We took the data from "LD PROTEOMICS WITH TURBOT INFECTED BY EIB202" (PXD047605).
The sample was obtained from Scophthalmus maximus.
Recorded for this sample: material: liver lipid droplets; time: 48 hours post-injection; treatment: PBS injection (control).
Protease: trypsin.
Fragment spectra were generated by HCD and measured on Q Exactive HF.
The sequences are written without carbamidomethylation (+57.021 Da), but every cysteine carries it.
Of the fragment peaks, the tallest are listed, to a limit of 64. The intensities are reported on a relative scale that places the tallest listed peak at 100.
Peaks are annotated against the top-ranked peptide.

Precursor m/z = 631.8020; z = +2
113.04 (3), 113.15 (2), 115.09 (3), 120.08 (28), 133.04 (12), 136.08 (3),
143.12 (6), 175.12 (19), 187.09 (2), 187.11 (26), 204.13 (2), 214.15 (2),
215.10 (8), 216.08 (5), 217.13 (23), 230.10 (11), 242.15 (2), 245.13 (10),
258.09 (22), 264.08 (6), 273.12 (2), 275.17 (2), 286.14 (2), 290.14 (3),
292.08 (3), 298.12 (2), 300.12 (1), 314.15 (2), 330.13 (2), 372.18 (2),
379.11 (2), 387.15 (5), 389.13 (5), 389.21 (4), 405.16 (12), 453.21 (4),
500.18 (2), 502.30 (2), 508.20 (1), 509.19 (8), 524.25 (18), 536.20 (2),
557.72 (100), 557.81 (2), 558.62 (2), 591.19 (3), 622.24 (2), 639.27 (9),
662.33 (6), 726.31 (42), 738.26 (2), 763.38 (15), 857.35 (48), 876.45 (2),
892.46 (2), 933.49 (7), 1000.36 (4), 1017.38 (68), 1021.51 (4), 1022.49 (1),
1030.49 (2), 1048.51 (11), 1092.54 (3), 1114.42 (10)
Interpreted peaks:
* 133.04 = imm(C(cam))
* 187.11 = a2
* 204.13 = y2
* 215.10 = b2
* 275.17 = y3
* 330.13 = b3
* 372.18 = y4-NH3
* 387.15 = b4
* 389.21 = y4
* 502.30 = y5
* 662.33 = y6
* 763.38 = y7
* 876.45 = y8
* 933.49 = y9
* 1030.49 = y10-H2O
* 1048.51 = y10
Leading candidate: DVDGLTCINAGK (very likely)
Mods: only the fixed ones
Formula: C51H87N15O20S
Intensity explained: 17%
Bonds covered: 9 of 11
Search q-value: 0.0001
Neutral mass: 1261.589 Da
Probably mixed in: FPCMSDAYDR [z=2] - y1 175.12, b2 245.13, y2 290.14, b3 405.16, y3 453.21, y4 524.25, b4 536.20, y5 639.27, y6 726.31, b6 738.26, y7 857.35, y8 1017.38, y9 1114.42